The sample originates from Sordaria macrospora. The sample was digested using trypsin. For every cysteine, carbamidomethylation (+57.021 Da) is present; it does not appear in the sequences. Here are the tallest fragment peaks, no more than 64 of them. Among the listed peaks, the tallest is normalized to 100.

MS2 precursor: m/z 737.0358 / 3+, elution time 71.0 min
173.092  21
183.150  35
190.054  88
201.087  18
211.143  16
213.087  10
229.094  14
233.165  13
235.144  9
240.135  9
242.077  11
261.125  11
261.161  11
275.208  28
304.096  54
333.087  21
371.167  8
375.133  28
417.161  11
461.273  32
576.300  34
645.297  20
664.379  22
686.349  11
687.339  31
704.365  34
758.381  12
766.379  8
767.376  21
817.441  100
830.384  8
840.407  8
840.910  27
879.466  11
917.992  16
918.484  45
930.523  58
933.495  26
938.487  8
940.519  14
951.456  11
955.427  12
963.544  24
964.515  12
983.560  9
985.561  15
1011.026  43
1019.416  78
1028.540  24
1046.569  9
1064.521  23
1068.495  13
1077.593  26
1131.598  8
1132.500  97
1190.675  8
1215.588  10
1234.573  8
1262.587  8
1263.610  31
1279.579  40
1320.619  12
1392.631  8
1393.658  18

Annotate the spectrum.
275.208 [y2 +KK]; 461.273 [y4 +GE]; 576.300 [y5 +D]; 704.365 [y6 +Q]; 817.441 [y7 +L]; 930.523 [y8 +L]; 1077.593 [y9 +F]; 1190.675 [y10 +L]; 917.992 [y15^2]; 190.054 [b1 +(ac)-M(ox)]; 304.096 [b2 +N]; 375.133 [b3 +A]; 1019.416 [b8]; 1132.500 [b9 +L]; 1279.579 [b10 +F]; 686.349 [y6-18]; 687.339 [y6-17]; 955.427 [b8-64]; 1215.588 [b10-64]; 213.087 [int(PD)]; 233.165 [int(LF-28)]; 261.161 [int(LF)]; 645.297 [int(PDRFE)]; 758.381 [int(PDRFEL)]

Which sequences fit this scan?
(ac)-M(ox)NAPDRFELFLLQDGEKK
Confidence in the match: 99%
Alternatives: none

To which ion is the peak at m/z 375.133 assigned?
Ion: b3. m/z: 375.133. Corresponds to the first 3 residues (MNA), charge 1+.